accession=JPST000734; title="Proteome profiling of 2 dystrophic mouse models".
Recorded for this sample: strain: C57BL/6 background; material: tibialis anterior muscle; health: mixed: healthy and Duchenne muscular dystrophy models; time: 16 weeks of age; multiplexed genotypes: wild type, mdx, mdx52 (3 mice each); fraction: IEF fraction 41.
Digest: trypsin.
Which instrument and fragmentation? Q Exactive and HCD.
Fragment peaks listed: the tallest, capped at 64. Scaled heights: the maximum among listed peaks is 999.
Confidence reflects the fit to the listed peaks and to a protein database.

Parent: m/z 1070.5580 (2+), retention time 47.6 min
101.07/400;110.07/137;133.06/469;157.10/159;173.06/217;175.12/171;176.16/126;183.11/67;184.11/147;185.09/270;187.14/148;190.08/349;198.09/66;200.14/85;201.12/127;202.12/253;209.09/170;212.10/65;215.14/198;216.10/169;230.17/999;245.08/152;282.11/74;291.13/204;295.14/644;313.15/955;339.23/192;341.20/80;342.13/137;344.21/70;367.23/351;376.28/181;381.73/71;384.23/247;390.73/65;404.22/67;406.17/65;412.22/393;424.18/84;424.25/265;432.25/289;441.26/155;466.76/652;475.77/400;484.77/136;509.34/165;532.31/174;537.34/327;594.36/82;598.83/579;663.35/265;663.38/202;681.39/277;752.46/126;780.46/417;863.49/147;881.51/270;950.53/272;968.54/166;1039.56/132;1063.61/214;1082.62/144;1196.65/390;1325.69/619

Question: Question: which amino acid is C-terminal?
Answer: Asparagine [N].

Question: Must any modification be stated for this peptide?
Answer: Yes, this peptide carries a TMT 6/10/11-plex tag on the N-terminus.

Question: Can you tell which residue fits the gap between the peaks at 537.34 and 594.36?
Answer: It works out to 57.02, which fits glycine (G) (residue mass 57.02).

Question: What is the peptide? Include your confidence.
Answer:
* [+229.1629]-HGIGSVTSIDEPSQVITGN, probability 99%

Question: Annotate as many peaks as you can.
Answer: {"133.06": "y1", "190.08": "y2", "291.13": "y3", "404.22": "y4", "367.23": "b1", "424.25": "b2", "537.34": "b3", "594.36": "b4", "681.39": "b5", "780.46": "b6", "881.51": "b7", "968.54": "b8", "1196.65": "b10", "598.83": "b10^2", "1325.69": "b11", "663.35": "b11^2", "173.06": "y2-NH3", "663.38": "b5-H2O", "863.49": "b7-H2O", "950.53": "b8-H2O", "1063.61": "b9-H2O", "532.31": "b9-H2O^2", "339.23": "a1", "509.34": "a3", "752.46": "a6", "157.10": "PS-CO internal", "183.11": "VT-H2O internal", "185.09": "PS internal", "187.14": "IT-CO internal", "198.09": "SQ-H2O internal", "201.12": "VT internal", "215.14": "IT internal", "216.10": "SQ internal", "245.08": "DE internal", "295.14": "PSQ-H2O internal", "313.15": "PSQ internal", "342.13": "DEP internal", "412.22": "PSQV internal", "101.07": "imm. Q", "110.07": "imm. H", "230.17": "tag ion"}

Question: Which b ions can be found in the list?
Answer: b1, b2, b3, b4, b5, b6, b7, b8, b10 and b11.

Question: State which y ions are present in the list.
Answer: y1, y2, y3 and y4.

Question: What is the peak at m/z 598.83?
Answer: m/z 598.83, ion b10^2, the first 10 residues (HGIGSVTSID), charge 2+.

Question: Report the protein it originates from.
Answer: Protein phosphatase 1 regulatory subunit 3A (Ppp1r3a, Q99MR9), residues 814 to 832.